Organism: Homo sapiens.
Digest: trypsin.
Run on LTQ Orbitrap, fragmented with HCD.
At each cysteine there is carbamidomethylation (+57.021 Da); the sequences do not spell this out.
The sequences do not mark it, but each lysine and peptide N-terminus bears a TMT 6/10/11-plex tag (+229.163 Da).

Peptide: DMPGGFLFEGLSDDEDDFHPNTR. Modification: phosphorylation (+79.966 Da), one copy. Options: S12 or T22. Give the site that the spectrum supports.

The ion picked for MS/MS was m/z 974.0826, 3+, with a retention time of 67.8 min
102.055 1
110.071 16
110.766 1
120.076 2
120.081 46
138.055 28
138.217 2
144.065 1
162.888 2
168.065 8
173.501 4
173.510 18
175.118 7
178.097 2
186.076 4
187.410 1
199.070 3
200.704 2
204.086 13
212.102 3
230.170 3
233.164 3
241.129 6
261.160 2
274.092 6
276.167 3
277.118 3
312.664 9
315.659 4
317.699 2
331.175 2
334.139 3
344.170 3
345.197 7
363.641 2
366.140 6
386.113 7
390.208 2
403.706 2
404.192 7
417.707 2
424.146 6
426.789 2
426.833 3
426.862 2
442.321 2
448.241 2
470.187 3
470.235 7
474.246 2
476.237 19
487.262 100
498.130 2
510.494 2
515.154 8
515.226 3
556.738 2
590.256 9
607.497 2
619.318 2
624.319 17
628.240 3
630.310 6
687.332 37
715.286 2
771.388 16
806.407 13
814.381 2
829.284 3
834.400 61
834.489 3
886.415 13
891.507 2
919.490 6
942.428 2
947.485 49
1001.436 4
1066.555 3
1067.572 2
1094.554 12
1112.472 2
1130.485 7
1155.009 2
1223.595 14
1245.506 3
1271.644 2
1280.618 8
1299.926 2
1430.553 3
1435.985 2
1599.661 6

The peptide is DMPGGFLFEGLS(ph)DDEDDFHPNTR, with the modification on S12. y4 at 487.262, y5 at 624.319 and y6 at 771.388: consistent with S12, not with T22.

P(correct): 99%
Explained peaks: {"102.06": "Imm-E", "110.07": "Imm-H", "120.08": "Imm-F", "175.12": "y1", "212.10": "internal PN", "230.17": "cleaved tag", "233.16": "internal FL-28", "261.16": "internal FL", "276.17": "y2", "277.12": "internal FE", "312.66": "y5^2+", "334.14": "internal FEG", "345.20": "b1", "390.21": "y3", "448.24": "a2", "470.24": "y4-17", "476.24": "b2", "487.26": "y4", "556.74": "y9-18^2+", "619.32": "internal PGGFLF", "624.32": "y5", "630.31": "b4", "687.33": "b5", "715.29": "y12-98^2+", "771.39": "y6", "806.41": "a6", "834.40": "b6", "886.42": "y7", "919.49": "a7", "947.49": "b7", "1001.44": "y8", "1066.56": "a8", "1094.55": "b8", "1112.47": "y9-18", "1130.49": "y9", "1223.60": "b9", "1245.51": "y10", "1280.62": "b10", "1599.66": "y14-98"}